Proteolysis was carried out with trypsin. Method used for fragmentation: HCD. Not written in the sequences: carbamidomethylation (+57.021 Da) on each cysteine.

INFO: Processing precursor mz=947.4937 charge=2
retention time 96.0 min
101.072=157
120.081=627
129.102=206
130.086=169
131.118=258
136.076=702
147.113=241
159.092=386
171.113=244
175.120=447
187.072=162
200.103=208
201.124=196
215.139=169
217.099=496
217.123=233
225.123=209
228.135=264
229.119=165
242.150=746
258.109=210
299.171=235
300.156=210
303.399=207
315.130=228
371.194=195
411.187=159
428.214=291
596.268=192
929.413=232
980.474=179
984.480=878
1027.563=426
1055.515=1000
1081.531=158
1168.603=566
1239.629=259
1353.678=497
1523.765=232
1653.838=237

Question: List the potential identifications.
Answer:
1. IQEGINALAGYAEIFQ[+0.9840]R - 90%

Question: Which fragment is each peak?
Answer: {"y1": 175.120, "y8": 984.480, "y9": 1055.515, "y10": 1168.603, "y11": 1239.629, "y12": 1353.678, "b2": 242.150, "b3": 371.194, "b4": 428.214, "b2-NH3": 225.123, "b4-NH3": 411.187, "int. GI": 171.113, "int. EG": 187.072, "int. IN": 228.135, "int. QE": 258.109, "int. INA": 299.171, "int. EGI": 300.156, "int. QEG": 315.130, "imm. Q": 101.072, "imm. F": 120.081, "imm. Y": 136.076}

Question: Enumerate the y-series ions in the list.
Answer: y1, y8, y9, y10, y11 and y12.